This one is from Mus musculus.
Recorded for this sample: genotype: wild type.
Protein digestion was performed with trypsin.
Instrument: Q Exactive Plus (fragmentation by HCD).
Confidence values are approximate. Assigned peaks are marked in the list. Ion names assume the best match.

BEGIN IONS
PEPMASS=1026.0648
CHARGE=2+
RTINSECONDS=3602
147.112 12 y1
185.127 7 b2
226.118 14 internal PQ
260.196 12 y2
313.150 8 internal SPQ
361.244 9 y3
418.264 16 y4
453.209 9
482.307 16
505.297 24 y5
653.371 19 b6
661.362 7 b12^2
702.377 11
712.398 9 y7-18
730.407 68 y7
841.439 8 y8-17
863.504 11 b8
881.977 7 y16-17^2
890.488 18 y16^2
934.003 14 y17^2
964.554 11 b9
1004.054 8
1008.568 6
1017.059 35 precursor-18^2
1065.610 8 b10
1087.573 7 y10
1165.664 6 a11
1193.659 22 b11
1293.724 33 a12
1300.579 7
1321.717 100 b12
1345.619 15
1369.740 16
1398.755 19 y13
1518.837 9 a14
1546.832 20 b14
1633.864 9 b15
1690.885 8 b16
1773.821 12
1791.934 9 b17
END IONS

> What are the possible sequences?
ALSPQRPLTTQQPQSGTLK
Chance of being right: 0.99